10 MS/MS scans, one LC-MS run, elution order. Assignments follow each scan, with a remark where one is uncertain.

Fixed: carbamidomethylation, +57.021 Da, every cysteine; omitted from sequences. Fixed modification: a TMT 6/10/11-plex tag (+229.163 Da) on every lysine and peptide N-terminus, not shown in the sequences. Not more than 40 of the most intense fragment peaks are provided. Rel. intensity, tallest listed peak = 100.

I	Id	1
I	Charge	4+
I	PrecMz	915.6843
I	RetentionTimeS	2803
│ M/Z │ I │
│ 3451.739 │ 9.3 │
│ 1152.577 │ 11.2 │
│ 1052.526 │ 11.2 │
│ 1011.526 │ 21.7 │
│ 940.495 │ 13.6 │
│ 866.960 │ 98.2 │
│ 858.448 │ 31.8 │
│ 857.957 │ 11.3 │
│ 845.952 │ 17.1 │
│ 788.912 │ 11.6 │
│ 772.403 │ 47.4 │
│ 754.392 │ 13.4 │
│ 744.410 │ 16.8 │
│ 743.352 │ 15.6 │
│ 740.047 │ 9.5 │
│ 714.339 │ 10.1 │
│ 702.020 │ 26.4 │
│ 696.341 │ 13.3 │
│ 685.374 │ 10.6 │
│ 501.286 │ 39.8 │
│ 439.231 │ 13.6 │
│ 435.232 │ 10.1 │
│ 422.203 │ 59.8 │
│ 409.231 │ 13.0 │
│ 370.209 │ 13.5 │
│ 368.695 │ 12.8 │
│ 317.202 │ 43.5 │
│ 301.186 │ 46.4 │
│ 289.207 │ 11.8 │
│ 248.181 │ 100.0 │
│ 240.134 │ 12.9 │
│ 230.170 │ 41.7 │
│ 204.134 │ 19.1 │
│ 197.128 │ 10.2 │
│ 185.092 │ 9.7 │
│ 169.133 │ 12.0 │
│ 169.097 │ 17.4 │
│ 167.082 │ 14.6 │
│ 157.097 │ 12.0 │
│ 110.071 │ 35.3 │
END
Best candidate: SPSPSSPAAVNHHSSSDISPVSNESTSSS[Phospho]PGK
Certainty: long shot, 25%
Competing matches: SPSPSSPAAVNHHSSSDIS[Phospho]PVSNESTSSSPGK [long shot, 10%]
These differ only in where the modification sits.
Identified fragments (best match): 110.071 [immonium H]; 230.170 [tag ion]; 240.134 [internal PAA]; 289.207 [a1]; 317.202 [b1]; 501.286 [b3]; 685.374 [b5]; 744.410 [a6]; 754.392 [b6-H2O]; 772.403 [b6]; 940.495 [b8]; 1011.526 [b9]

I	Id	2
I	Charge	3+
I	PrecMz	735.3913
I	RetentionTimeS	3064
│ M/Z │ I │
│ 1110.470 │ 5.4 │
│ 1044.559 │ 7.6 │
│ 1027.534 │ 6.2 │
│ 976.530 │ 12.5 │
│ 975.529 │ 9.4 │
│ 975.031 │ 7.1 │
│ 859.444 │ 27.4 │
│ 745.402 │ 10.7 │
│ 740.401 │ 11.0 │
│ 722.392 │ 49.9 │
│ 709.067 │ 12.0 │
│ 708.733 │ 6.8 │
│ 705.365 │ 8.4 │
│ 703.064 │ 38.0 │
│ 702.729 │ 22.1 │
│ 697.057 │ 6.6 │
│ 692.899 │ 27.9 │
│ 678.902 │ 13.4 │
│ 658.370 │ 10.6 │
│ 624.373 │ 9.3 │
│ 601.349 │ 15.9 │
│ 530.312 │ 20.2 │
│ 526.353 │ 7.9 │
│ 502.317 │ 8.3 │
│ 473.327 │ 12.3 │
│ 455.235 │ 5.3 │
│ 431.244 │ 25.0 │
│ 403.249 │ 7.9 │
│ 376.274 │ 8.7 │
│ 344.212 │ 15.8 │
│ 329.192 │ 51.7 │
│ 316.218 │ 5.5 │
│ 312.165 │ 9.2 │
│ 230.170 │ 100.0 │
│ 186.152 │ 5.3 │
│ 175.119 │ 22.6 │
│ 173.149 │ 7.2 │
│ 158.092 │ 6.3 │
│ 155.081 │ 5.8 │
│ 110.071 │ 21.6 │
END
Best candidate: NSVAGSNPAKPGLGS[Phospho]PGR
Certainty: near certain, 99%
Identified fragments: 155.081 [internal PG]; 158.092 [y1-NH3]; 175.119 [y1]; 230.170 [tag ion]; 312.165 [y3-NH3]; 316.218 [a1]; 329.192 [y3]; 344.212 [b1]; 403.249 [a2]; 431.244 [b2]; 455.235 [y5-H3PO4]; 502.317 [a3]; 526.353 [internal PAK]; 530.312 [b3]; 601.349 [b4]; 624.373 [y11-H3PO4 2+]; 658.370 [b5]; 692.899 [b10 2+]; 702.729 [parent-H3PO4 3+]; 703.064 [parent-H3PO4 3+ isotope]; 722.392 [y8-H3PO4]; 745.402 [b6]; 859.444 [b7]; 1027.534 [b9]

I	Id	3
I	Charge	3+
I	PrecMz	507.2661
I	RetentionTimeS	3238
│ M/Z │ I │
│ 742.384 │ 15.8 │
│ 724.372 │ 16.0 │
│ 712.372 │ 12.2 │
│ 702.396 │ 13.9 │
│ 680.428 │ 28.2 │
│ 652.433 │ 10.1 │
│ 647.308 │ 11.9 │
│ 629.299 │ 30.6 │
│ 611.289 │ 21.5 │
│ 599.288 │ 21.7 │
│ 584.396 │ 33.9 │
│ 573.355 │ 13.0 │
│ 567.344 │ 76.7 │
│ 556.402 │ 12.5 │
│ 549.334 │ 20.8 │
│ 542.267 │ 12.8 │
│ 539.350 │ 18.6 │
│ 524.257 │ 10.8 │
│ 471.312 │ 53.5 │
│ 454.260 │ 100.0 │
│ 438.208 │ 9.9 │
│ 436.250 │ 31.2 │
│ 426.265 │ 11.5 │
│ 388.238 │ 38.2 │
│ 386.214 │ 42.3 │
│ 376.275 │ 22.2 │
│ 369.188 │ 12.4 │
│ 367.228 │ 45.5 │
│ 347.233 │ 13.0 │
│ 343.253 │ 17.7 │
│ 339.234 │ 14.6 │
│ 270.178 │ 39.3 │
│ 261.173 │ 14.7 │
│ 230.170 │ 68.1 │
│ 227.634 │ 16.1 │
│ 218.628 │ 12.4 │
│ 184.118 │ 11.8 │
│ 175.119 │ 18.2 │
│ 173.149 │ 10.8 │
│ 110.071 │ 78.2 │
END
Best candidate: HSLLLSSS[Phospho]PNR
Certainty: likely, 80%
Competing matches: HSLLLSS[Phospho]SPNR [long shot, 15%]
These differ only in where the modification sits.
Identified fragments (best match): 110.071 [immonium H]; 175.119 [y1]; 184.118 [b1 2+]; 218.628 [b2-H2O 2+]; 227.634 [b2 2+]; 230.170 [tag ion]; 339.234 [a1]; 367.228 [b1]; 369.188 [y3-NH3]; 386.214 [y3]; 426.265 [a2]; 436.250 [b2-H2O]; 454.260 [b2]; 539.350 [a3]; 542.267 [y5-H3PO4]; 549.334 [b3-H2O]; 567.344 [b3]; 629.299 [y6-H3PO4]; 652.433 [a4]; 680.428 [b4]; 742.384 [y7-H3PO4]

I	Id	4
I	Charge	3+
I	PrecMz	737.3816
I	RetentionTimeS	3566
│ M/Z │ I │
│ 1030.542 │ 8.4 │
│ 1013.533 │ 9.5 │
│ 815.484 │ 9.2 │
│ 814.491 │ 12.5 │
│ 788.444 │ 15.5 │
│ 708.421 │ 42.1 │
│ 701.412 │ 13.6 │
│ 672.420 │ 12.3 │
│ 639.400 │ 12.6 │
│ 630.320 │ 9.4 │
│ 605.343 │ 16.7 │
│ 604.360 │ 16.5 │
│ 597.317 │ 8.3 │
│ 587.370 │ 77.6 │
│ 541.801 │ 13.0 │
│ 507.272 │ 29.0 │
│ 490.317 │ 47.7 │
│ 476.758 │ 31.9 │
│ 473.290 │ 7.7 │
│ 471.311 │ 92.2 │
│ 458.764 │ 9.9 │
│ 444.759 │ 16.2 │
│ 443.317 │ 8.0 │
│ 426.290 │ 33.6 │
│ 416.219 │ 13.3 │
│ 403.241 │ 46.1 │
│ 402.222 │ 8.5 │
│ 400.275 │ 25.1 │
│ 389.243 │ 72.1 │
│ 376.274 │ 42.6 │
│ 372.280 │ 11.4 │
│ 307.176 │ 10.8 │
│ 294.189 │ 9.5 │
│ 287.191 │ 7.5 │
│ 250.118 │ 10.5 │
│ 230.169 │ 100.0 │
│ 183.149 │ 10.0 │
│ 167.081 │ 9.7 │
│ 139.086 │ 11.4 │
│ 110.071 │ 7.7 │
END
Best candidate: RTCPSLS[Phospho]PTSPLNNK
Certainty: very likely, 85%
Identified fragments: 230.169 [tag ion]; 376.274 [y1]; 416.219 [b5 2+]; 473.290 [y2-NH3]; 490.317 [y2]; 507.272 [b7-H3PO4 2+]; 541.801 [y8-NH3 2+]; 604.360 [y3]; 630.320 [b3-NH3]; 814.491 [y5]; 1013.533 [b7-H3PO4]

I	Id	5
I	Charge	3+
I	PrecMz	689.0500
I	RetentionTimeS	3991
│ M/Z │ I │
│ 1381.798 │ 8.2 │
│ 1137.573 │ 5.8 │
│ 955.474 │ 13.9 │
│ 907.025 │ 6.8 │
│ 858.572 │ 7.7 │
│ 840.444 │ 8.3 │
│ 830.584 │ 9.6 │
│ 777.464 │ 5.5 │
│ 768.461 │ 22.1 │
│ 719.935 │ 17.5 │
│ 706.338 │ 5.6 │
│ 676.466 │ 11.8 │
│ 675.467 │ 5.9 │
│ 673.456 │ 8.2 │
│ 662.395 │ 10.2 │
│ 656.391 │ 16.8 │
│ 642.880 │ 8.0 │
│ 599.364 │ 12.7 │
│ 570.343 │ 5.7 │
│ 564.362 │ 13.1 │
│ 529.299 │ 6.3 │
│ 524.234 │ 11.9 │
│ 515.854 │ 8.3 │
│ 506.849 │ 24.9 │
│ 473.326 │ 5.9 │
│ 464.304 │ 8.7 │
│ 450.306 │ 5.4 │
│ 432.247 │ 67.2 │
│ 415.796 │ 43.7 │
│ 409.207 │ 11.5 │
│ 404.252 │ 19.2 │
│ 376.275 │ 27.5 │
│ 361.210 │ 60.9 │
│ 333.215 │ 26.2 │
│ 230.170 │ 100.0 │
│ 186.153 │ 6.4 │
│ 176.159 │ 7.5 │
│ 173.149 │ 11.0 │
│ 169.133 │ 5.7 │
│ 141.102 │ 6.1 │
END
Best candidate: MAPPVDDLS[Phospho]PKK
Certainty: near certain, 99%
Identified fragments: 230.170 [tag ion]; 333.215 [a1]; 361.210 [b1]; 376.275 [y1]; 404.252 [a2]; 409.207 [internal PPVD]; 415.796 [y3 2+]; 432.247 [b2]; 450.306 [y4-H3PO4 2+]; 506.849 [y5-H3PO4 2+]; 524.234 [internal PPVDD]; 529.299 [b3]; 564.362 [y6-H3PO4 2+]; 656.391 [parent-H3PO4 3+]; 719.935 [y9-H3PO4 2+]; 768.461 [y10-H3PO4 2+]; 830.584 [y3]; 840.444 [b6]; 955.474 [b7]; 1137.573 [b9-H3PO4]

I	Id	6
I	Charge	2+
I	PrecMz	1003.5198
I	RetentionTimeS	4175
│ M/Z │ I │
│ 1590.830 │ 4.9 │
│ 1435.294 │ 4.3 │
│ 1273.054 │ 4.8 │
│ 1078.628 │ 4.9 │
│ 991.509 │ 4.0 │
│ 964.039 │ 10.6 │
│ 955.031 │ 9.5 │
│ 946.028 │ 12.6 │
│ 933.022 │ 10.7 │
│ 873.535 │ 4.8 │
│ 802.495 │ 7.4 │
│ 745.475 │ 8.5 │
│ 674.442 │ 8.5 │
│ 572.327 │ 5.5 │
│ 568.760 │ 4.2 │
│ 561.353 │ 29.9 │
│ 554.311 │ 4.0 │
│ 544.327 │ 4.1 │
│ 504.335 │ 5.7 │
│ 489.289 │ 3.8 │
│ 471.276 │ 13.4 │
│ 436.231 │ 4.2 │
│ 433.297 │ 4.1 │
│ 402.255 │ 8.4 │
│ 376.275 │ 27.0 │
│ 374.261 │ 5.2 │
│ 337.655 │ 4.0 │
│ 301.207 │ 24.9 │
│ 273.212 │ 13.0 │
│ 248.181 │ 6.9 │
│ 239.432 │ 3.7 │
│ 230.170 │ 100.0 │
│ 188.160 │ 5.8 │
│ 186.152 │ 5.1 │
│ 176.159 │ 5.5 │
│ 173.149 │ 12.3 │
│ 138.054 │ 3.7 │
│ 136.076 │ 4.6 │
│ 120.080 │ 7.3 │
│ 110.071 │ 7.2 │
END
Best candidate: ATST[Phospho]ATSGFAGAIGQK
Certainty: toss-up, 40%
Competing matches: ATS[Phospho]TATSGFAGAIGQK [long shot, 30%]; ATSTAT[Phospho]SGFAGAIGQK [long shot, 15%]; ATSTATS[Phospho]GFAGAIGQK [long shot, 15%]
These differ only in where the modification sits.
Identified fragments (best match): 120.080 [immonium F]; 230.170 [tag ion]; 273.212 [a1]; 301.207 [b1]; 374.261 [a2]; 376.275 [y1]; 402.255 [b2]; 471.276 [b3-H2O]; 489.289 [b3]; 504.335 [y2]; 544.327 [y3-NH3]; 561.353 [y3]; 572.327 [b4-H3PO4]; 674.442 [y4]; 745.475 [y5]; 802.495 [y6]; 873.535 [y7]

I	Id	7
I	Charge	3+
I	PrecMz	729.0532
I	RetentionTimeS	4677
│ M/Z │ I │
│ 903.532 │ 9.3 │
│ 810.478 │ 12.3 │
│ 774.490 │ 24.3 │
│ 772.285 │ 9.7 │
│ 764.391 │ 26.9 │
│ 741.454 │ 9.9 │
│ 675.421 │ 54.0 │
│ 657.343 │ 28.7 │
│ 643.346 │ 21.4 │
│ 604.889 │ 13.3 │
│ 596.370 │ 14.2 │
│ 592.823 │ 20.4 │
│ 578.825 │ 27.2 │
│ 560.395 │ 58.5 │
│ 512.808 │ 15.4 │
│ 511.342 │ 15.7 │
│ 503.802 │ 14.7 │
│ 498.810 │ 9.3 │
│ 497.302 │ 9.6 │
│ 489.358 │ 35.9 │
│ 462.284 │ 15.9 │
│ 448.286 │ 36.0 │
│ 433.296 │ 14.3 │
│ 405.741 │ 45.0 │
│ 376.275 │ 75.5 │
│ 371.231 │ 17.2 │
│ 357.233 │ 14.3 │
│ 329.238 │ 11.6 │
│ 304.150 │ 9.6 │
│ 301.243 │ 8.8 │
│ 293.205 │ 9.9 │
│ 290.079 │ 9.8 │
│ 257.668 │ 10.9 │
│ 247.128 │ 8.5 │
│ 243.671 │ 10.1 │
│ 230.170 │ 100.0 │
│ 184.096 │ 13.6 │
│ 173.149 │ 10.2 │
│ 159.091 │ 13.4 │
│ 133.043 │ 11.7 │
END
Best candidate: RQVQS[Phospho]LTCEVDALK
Certainty: near certain, 99%
Identified fragments: 133.043 [immonium C(cam)]; 230.170 [tag ion]; 257.668 [b2 2+]; 290.079 [internal CE]; 371.231 [b4 2+]; 376.275 [y1]; 405.741 [b5-H3PO4 2+]; 462.284 [b6-H3PO4 2+]; 489.358 [y2]; 497.302 [b2-NH3]; 512.808 [b7-H3PO4 2+]; 560.395 [y3]; 592.823 [b8-H3PO4 2+]; 596.370 [b3-NH3]; 657.343 [b9-H3PO4 2+]; 675.421 [y4]; 741.454 [b4]; 764.391 [b11-H3PO4 2+]; 774.490 [y5]; 810.478 [b5-H3PO4]; 903.532 [y6]

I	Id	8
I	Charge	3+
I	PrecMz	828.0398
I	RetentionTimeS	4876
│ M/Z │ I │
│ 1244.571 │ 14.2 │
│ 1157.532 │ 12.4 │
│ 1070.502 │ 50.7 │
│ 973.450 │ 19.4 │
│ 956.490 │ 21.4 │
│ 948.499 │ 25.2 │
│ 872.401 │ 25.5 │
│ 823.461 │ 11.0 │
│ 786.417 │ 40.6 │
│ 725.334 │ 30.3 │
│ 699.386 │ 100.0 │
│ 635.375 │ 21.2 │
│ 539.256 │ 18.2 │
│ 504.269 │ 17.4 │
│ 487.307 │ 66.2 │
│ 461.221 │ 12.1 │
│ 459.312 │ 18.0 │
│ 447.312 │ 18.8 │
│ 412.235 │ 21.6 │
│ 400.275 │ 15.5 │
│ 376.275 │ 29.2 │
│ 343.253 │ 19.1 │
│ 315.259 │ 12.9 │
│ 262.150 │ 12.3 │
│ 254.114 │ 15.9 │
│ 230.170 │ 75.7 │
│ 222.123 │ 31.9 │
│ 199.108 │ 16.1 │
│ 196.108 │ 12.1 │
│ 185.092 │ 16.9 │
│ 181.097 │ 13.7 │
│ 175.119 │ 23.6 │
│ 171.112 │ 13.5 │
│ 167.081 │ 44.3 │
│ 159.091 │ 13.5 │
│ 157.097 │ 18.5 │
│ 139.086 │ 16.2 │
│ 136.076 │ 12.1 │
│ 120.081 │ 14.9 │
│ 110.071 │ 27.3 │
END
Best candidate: LGSPDSTS[Phospho]PSSSPTFWNYSR
Certainty: likely, 75%
Competing matches: LGSPDST[Phospho]SPSSSPTFWNYSR [long shot, 10%]; LGSPDSTSPS[Phospho]SSPTFWNYSR [long shot, 10%]
These differ only in where the modification sits.
Identified fragments (best match): 120.081 [immonium F]; 136.076 [immonium Y]; 157.097 [internal SP-CO]; 159.091 [immonium W]; 167.081 [internal SP-H2O]; 171.112 [internal PT-CO]; 175.119 [y1]; 181.097 [internal PT-H2O]; 185.092 [internal SP]; 199.108 [internal PT]; 230.170 [tag ion]; 262.150 [y2]; 315.259 [a1]; 343.253 [b1]; 400.275 [b2]; 459.312 [a3]; 487.307 [b3]; 539.256 [y4]; 699.386 [b5]; 725.334 [y5]; 786.417 [b6]; 872.401 [y6]; 956.490 [b8-H3PO4]; 973.450 [y7]; 1070.502 [y8]; 1157.532 [y9]; 1244.571 [y10]

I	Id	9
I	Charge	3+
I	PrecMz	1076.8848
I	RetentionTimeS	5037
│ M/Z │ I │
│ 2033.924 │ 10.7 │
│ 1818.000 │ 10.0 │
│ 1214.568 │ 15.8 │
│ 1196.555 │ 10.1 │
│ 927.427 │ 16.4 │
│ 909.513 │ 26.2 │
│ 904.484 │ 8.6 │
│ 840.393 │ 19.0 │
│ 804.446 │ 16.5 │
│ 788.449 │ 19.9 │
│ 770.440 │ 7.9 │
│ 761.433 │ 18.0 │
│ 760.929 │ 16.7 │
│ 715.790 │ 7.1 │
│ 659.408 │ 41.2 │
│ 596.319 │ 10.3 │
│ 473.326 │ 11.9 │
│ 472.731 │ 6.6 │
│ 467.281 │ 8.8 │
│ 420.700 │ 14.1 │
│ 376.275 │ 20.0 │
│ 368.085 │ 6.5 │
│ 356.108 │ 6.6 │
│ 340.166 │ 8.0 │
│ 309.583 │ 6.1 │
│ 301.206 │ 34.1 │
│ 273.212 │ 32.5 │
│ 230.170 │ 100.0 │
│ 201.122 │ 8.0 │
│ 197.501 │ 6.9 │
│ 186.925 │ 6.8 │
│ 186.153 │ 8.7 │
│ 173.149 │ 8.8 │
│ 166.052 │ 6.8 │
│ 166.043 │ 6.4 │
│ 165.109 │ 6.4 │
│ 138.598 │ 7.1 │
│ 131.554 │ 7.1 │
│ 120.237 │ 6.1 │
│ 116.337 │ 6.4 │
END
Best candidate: APS[Phospho]EEDSLSSVPISPYKDEPWK
Certainty: near certain, 99%
Identified fragments: 201.122 [internal SL]; 230.170 [tag ion]; 273.212 [a1]; 301.206 [b1]; 376.275 [y1]; 467.281 [b3-H3PO4]; 596.319 [b4-H3PO4]; 659.408 [y3]; 760.929 [y8 2+]; 761.433 [y8 2+ isotope]; 770.440 [y4-H2O]; 788.449 [y4]; 804.446 [y9 2+]; 840.393 [b6-H3PO4]; 909.513 [y11 2+]; 927.427 [b7-H3PO4]; 1214.568 [b10-H3PO4]

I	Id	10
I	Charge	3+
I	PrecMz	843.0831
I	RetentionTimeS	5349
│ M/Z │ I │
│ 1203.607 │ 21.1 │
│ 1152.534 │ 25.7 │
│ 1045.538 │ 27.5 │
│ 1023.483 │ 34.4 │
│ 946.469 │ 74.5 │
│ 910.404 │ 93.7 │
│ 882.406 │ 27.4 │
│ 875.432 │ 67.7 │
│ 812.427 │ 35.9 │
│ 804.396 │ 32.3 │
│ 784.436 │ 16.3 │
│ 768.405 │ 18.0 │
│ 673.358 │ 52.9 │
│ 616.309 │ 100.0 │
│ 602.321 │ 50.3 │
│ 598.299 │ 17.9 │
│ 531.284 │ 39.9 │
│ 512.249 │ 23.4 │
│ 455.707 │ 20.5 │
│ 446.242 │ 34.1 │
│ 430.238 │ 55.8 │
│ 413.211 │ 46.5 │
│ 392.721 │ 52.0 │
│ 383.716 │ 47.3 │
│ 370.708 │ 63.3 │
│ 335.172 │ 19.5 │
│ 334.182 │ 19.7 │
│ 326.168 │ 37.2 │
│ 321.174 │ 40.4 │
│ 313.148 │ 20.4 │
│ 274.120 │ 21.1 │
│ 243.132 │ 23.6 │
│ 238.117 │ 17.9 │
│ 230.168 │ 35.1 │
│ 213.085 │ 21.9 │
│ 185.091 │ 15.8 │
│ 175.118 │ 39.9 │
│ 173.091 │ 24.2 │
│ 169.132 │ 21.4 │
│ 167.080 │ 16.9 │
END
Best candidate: TDTS[Phospho]PVLETAGTVAAMAATPSAR
Certainty: likely, 80%
Competing matches: TDT[Phospho]SPVLETAGTVAAMAATPSAR [long shot, 20%]
These differ only in where the modification sits.
Identified fragments (best match): 167.080 [internal PS-H2O]; 173.091 [internal TA]; 175.118 [y1]; 185.091 [internal PS]; 230.168 [tag ion]; 243.132 [internal LE]; 274.120 [internal AAM]; 413.211 [y4-NH3]; 430.238 [y4]; 446.242 [b2]; 531.284 [y5]; 602.321 [y6]; 616.309 [b4-H3PO4]; 673.358 [y7]; 804.396 [y8]; 812.427 [b6-H3PO4]; 875.432 [y9]; 882.406 [a6]; 910.404 [b6]; 946.469 [y10]; 1023.483 [b7]; 1045.538 [y11]; 1152.534 [b8]; 1203.607 [y13]

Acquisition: Derived from Homo sapiens. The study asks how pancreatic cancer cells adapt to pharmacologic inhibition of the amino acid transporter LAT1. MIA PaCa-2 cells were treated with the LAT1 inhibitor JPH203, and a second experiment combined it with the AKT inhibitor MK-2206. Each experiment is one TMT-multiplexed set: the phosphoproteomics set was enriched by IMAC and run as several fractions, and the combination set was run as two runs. The proteins had been digested by trypsin. Acquisition was done on Q Exactive.